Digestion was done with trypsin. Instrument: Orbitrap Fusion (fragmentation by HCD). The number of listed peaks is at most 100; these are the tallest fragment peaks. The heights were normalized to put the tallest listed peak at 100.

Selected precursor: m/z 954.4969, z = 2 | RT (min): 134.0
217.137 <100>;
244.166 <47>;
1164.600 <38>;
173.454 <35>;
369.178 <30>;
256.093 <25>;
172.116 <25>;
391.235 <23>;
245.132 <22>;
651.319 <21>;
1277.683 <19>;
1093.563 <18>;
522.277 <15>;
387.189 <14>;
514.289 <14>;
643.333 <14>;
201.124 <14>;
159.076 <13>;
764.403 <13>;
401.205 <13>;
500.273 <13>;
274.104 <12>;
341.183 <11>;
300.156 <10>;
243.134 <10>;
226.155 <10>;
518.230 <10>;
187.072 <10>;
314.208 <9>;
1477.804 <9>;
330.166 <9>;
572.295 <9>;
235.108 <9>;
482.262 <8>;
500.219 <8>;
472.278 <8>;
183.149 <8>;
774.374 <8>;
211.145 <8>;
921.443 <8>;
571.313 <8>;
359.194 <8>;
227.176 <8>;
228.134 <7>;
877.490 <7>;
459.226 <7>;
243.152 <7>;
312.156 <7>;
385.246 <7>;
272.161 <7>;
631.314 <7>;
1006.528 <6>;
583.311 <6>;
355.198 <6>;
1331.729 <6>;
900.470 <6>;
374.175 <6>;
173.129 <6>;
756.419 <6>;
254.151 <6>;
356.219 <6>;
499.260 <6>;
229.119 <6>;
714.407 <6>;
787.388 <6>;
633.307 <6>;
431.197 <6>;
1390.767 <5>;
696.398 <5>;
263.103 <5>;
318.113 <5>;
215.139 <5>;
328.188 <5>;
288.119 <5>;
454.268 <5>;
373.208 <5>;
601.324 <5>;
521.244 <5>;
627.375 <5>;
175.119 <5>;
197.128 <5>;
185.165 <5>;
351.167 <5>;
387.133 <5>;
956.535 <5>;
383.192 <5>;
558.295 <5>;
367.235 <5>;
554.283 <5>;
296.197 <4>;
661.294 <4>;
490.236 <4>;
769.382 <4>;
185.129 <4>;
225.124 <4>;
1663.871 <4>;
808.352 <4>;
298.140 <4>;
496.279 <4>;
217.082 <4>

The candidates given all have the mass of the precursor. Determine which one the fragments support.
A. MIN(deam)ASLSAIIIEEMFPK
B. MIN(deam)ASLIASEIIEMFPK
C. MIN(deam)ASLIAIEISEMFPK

It's B: MIN(deam)ASLIASEIIEMFPK.

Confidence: 0.98
Ions assigned:
  217.137 a2+
  226.155 y2-H2O+
  244.166 y2+
  245.132 b2+
  254.151 internal-ASL-H2O
  256.093 internal-N(deam)AS-H2O
  272.161 internal-ASL
  274.104 internal-N(deam)AS
  288.119 internal-ASE
  296.197 internal-SLI-H2O
  300.156 internal-IN(deam)A
  312.156 internal-SEI-H2O
  314.208 internal-SLI
  330.166 internal-SEI
  356.219 internal-EII
  374.175 internal-IEM
  385.246 internal-ASLI
  387.189 internal-IN(deam)AS
  391.235 y3+
  401.205 internal-IASE
  431.197 b4+
  490.236 a5+
  500.219 b5-H2O+
  518.230 b5+
  521.244 internal-IEMF
  522.277 y4+
  631.314 b6+
  633.307 y5-H2O+
  651.319 y5+
  764.403 y6+
  877.490 y7+
  1006.528 y8+
  1093.563 y9+
  1164.600 y10+
  1277.683 y11+
  1390.767 y12+
  1477.804 y13+
  1663.871 y15+